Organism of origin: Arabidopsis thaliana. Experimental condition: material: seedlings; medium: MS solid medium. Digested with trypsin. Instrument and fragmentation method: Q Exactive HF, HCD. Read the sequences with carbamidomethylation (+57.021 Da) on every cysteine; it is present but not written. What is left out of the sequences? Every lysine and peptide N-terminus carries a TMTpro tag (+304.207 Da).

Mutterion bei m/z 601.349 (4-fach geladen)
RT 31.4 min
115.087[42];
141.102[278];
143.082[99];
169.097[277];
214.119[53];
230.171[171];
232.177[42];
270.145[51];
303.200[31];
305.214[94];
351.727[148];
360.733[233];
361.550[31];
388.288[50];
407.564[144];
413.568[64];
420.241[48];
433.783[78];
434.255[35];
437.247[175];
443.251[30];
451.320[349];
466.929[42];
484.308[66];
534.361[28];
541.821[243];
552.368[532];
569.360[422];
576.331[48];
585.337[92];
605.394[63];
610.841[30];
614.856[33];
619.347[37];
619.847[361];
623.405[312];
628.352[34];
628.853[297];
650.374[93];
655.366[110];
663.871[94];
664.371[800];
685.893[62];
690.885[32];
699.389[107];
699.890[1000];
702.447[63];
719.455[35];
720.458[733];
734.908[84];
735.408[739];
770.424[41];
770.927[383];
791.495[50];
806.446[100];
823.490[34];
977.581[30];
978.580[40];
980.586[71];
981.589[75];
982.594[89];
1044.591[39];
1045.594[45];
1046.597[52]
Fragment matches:
115.087 → int AA-CO
141.102 → int AP-CO
143.082 → int AA
169.097 → int AP
214.119 → int AAA
270.145 → int PAT
303.200 → y3-H2O^2
305.214 → tag ion
351.727 → y4-H2O^2
360.733 → y4^2
433.783 → b2^2
434.255 → b1
451.320 → y1
484.308 → b3^2
534.361 → y2-H2O
541.821 → b4^2
552.368 → y2
576.331 → b5-H2O^2
585.337 → b5^2
605.394 → y3-H2O
619.847 → b6-H2O^2
623.405 → y3
628.853 → b6^2
655.366 → b7-H2O^2
664.371 → b7^2
690.885 → b8-H2O^2
699.890 → b8^2
702.447 → y4-H2O
720.458 → y4
735.408 → b9^2
770.927 → b10^2
791.495 → y5
806.446 → b11^2
Putative IDs:
* EKTDSSAAAAAAPATK - 99%
Molecular formula: C85[13C]21H179N21[15N]6O34 | Share of listed intensity explained: 77% | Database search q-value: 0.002